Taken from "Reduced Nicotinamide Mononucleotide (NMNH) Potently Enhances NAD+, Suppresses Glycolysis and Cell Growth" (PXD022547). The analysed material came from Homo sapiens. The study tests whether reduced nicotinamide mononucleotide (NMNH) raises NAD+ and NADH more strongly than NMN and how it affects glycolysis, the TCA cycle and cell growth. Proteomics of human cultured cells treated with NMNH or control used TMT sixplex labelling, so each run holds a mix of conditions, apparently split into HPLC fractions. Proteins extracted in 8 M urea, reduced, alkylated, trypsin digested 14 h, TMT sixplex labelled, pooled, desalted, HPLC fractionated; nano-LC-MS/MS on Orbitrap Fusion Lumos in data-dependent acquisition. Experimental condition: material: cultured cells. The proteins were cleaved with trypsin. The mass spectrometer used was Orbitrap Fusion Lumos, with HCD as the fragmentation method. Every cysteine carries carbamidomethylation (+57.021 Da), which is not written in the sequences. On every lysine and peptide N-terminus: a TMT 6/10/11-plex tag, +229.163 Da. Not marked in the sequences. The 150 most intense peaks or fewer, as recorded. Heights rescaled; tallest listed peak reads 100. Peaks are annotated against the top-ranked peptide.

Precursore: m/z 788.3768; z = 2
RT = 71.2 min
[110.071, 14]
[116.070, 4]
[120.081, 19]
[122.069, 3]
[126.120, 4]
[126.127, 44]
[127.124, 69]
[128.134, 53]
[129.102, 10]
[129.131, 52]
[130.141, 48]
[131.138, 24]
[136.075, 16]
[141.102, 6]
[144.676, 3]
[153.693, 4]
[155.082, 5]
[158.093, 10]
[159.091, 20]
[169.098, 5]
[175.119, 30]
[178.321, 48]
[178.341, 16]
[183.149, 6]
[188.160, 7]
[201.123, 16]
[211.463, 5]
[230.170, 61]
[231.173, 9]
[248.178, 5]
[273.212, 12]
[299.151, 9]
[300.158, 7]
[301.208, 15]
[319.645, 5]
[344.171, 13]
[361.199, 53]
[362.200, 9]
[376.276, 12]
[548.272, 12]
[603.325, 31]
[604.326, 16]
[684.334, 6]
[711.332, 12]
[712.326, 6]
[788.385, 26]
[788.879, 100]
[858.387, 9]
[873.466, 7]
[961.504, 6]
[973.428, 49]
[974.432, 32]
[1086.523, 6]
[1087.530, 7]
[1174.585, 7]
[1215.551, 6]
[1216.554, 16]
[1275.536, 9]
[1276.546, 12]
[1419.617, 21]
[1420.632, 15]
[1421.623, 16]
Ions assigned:
120.08,imm(F)
126.12,reporter ion
126.13,reporter ion
127.12,reporter ion
128.13,reporter ion
129.13,reporter ion
130.14,reporter ion
131.14,reporter ion
136.08,imm(Y)
158.09,y1-NH3
159.09,imm(W)
175.12,y1
230.17,tag ion
231.17,tag ion M+1
273.21,a1
301.21,b1
344.17,y2-NH3
361.20,y2
362.20,y2 M+1
548.27,b3
603.33,y4
604.33,y4 M+1
711.33,b4
858.39,b5
973.43,b6
974.43,b6 M+1
1086.52,b7
1087.53,b7 M+1
1215.55,b8
1275.54,y9
1276.55,y9 M+1
Likeliest peptide: ASCYFDIEWR
Confidence: very strong
Formula: C69[13C]4H103N16[15N]O20S | Theoretical neutral mass: 1574.7391 Da | Share of listed intensity explained: 65% | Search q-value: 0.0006 | Source protein: Fascin (FSCN1, Q16658) | Residues: 332-341 | Species: Homo sapiens | Residues whose order the peaks leave open: S2-C3